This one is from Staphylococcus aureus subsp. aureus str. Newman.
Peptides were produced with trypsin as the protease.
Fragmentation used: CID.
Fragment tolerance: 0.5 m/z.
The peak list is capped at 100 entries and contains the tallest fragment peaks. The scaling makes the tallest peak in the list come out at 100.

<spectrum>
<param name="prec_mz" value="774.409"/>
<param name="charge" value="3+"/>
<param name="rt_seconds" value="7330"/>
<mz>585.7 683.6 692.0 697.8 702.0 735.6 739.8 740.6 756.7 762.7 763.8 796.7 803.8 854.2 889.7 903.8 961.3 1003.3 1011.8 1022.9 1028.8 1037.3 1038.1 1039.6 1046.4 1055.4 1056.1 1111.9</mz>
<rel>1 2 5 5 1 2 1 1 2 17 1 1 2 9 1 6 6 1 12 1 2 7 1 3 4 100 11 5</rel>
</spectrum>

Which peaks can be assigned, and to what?
854.2 -> y_14^2+; 903.8 -> y_15^2+; 961.3 -> y_16^2+; 1011.8 -> y_17^2+; 1039.6 -> y_8; 1046.4 -> y_18-18^2+; 1055.4 -> y_18^2+; 1111.9 -> y_19^2+

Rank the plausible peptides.
VLSTDVTNSHDINELYLFLK [99%]

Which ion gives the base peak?
m/z 1055.4 is y_18^2+: the last 18 residues (STDVTNSHDINELYLFLK), charge 2+.

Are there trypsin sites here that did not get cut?
No missed cleavages.

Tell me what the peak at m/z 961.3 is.
The peak at m/z 961.3 comes from y_16^2+, that is, the last 16 residues (DVTNSHDINELYLFLK), charge 2+.